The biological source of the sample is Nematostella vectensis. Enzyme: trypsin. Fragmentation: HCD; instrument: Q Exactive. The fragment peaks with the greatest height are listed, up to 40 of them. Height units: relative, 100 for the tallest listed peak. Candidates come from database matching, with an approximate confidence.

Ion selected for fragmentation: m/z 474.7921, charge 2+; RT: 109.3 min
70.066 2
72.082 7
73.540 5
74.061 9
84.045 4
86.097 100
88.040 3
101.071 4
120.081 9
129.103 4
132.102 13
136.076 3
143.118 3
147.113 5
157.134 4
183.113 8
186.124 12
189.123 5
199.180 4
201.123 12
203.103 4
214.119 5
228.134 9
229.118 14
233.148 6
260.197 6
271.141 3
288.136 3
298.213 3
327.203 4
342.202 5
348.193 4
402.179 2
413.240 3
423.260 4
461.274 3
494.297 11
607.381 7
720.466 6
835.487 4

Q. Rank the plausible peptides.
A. LDLIAYLK
Conf.: 0.99

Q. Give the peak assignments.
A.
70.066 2 ?
72.082 7 ?
73.540 5 ?
74.061 9 ?
84.045 4 ?
86.097 100 immonium L/I
88.040 3 immonium D
101.071 4 ?
120.081 9 ?
129.103 4 y1-H2O
132.102 13 ?
136.076 3 immonium Y
143.118 3 ?
147.113 5 y1
157.134 4 ?
183.113 8 ?
186.124 12 ?
189.123 5 ?
199.180 4 ?
201.123 12 a2
203.103 4 ?
214.119 5 ?
228.134 9 ?
229.118 14 b2
233.148 6 ?
260.197 6 y2
271.141 3 ?
288.136 3 ?
298.213 3 internal LIA
327.203 4 ?
342.202 5 b3
348.193 4 internal IAY
402.179 2 ?
413.240 3 internal DLIA
423.260 4 y3
461.274 3 internal LIAY
494.297 11 y4
607.381 7 y5
720.466 6 y6
835.487 4 y7

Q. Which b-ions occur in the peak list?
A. b2 and b3.